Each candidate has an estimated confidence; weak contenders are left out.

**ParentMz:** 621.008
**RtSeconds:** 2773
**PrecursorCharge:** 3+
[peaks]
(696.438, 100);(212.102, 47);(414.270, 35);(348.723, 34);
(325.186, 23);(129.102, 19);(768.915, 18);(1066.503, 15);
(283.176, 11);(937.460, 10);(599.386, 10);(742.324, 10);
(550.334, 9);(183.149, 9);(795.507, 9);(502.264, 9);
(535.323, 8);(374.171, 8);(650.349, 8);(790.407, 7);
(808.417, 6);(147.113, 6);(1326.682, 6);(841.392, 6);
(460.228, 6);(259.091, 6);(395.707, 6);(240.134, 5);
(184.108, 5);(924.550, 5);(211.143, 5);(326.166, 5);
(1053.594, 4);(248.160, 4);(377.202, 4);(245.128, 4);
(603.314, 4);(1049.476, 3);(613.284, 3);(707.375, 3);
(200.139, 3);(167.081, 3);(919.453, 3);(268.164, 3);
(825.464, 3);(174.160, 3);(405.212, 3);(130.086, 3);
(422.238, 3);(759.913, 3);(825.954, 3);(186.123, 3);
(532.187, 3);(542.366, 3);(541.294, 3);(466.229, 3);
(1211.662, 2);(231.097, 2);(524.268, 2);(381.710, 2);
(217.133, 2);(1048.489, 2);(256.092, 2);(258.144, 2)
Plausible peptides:
1. PNLPIDGTEEVPGKPGIK (near certain, 99%)
PTMs: none; Calculated monoisotopic mass: 1859.9993 Da; Observed mass: 1860.002 Da; Termini: one end was not made by the enzyme
Peak labels:
147.113 y1 +K
414.270 y4 +PGI
542.366 y5 +K
599.386 y6 +G
696.438 y7 +P
348.723 y7(2+)
795.507 y8 +V
924.550 y9 +E
1053.594 y10 +E
1211.662 y12 +GT
1326.682 y13 +D
768.915 y15(2+) +PI
825.464 y16(2+) +L
212.102 b2 +PN
325.186 b3 +L
422.238 b4 +P
535.323 b5 +I
650.349 b6 +D
707.375 b7 +G
808.417 b8 +T
937.460 b9 +E
1066.503 b10 +E
129.102 y1-18
130.086 y1-17
759.913 y15-18(2+)
405.212 b4-17
790.407 b8-18
919.453 b9-18
1048.489 b10-18
1049.476 b10-17
184.108 a2
183.149 int LP-28
186.123 int GK
211.143 int LP
231.097 int TE
259.091 int EE
268.164 int PGI
283.176 int PGK
550.334 int PGKPGI
613.284 int PIDGTE

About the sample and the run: The sample was digested using trypsin. Fragmentation type: HCD.